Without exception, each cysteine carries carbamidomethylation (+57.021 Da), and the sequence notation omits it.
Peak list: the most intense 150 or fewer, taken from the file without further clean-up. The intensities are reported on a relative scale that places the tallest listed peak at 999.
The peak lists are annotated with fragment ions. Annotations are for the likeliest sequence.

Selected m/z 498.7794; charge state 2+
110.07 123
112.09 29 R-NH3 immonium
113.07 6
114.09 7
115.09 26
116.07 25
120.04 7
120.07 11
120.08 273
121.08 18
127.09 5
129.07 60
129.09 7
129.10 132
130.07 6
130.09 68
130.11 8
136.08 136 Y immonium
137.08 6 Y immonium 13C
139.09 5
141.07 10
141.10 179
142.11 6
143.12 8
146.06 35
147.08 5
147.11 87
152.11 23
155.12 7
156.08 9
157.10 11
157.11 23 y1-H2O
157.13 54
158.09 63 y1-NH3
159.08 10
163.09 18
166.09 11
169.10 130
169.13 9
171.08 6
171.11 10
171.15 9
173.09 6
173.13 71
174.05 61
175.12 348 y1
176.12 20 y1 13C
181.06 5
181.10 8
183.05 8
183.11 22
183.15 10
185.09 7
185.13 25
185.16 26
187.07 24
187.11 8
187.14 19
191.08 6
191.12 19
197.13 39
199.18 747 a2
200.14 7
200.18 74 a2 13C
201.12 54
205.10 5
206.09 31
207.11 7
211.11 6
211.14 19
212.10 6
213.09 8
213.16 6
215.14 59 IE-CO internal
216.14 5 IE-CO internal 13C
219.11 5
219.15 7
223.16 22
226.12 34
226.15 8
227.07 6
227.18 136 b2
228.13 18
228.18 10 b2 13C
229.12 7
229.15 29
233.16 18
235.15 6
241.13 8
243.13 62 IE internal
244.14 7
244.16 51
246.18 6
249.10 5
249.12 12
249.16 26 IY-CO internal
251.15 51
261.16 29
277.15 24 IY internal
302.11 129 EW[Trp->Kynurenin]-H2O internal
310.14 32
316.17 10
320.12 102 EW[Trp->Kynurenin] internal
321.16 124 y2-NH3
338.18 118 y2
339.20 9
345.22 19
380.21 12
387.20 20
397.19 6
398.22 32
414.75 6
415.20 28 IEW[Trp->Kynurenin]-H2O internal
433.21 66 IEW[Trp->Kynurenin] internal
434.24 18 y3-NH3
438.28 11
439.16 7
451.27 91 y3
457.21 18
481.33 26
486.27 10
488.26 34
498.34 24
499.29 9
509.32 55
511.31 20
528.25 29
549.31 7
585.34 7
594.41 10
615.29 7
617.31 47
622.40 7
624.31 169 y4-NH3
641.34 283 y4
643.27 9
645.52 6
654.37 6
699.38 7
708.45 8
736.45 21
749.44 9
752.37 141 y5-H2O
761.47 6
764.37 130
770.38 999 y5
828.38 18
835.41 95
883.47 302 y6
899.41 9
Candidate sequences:
  IIEW[Trp->Kynurenin]IYR (confidence 0.90)
Explained intensity: 59%; Cleavages seen: 6 of 6; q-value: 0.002; Order taken from the database: none

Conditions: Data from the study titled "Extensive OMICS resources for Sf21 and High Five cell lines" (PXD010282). The study covers Spodoptera frugiperda and Trichoplusia ni. Sample details: strain: Sf21; material: cells; extract: tryptic peptides, high pH reversed-phase prefractionated; method: MaxQuant Andromeda peak list, HCD FTMS. The protease here was trypsin. Note that fragments of known charge are reported as if singly charged.